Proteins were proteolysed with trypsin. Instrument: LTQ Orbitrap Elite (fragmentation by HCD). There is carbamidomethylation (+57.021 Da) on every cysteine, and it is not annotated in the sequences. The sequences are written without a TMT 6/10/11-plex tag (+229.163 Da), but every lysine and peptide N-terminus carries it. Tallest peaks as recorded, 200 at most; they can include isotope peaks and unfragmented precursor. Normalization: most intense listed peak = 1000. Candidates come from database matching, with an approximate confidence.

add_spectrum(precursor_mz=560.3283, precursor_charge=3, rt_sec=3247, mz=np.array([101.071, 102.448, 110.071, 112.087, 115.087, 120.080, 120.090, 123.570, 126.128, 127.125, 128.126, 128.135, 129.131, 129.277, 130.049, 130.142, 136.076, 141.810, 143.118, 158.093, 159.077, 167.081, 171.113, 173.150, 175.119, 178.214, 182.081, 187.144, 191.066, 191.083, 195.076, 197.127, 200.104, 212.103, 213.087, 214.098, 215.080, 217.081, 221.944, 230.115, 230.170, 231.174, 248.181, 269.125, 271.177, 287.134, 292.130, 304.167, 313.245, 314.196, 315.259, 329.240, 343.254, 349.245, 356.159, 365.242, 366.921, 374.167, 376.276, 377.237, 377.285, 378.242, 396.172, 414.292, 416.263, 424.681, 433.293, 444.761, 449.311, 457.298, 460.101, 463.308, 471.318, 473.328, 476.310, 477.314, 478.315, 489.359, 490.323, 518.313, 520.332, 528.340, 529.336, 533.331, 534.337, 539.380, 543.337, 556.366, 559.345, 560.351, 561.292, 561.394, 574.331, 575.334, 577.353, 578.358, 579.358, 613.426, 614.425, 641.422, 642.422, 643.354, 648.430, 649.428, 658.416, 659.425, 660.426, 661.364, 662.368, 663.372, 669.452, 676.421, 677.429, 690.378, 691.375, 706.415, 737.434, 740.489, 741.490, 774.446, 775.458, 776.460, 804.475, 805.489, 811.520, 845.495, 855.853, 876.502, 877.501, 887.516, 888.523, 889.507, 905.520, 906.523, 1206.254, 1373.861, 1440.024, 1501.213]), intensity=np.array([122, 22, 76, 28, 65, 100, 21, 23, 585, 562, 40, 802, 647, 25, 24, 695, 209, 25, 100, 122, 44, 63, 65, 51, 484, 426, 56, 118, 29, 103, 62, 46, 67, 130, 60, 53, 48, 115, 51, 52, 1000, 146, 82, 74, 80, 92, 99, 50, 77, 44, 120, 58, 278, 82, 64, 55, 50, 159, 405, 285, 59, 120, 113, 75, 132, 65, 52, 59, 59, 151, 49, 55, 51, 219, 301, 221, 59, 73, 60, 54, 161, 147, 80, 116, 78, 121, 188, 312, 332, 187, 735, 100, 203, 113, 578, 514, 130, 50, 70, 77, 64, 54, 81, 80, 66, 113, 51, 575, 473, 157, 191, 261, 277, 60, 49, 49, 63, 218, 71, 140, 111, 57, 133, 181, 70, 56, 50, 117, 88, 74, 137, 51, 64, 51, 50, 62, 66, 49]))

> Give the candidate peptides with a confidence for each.
FVTVQTISGTGALR (confidence 99%)

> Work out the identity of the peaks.
y1 +R 175.119, y4 +GAL 416.263, y6 +GT 574.331, y7 +S 661.364, y8 +I 774.446, b1 +F 377.237, b2 +V 476.310, b3 +T 577.353, b4 +V 676.421, b5 +Q 804.475, b6 +T 905.520, y1-NH3 158.093, y2-NH3 271.177, y7-H2O 643.354, b4-H2O 658.416, b6-H2O 887.516, a1 349.245, a4 648.430, int. TGA-H2O 212.103, int. TGA 230.115, int. GTGA 287.134, immonium Q 101.071, immonium R-NH3 112.087, immonium F 120.080, tag ion 230.170, reporter 126.128, reporter 127.125, reporter 128.126, reporter 128.135, reporter 129.131, reporter 130.142, tag ion M+1 231.174, b1 M+1 378.242, y6 M+1 575.334, y7 M+1 662.368, y7 M+2 663.372, b6 M+1 906.523

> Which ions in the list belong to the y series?
y1, y4, y6, y7 and y8.

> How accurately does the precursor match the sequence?
The error is +0.8 ppm relative to the theoretical m/z of 560.3278.

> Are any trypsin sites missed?
Missed cleavages: none.

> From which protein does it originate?
Aspartate aminotransferase, mitochondrial (Got2, P05202), residues 126 to 139.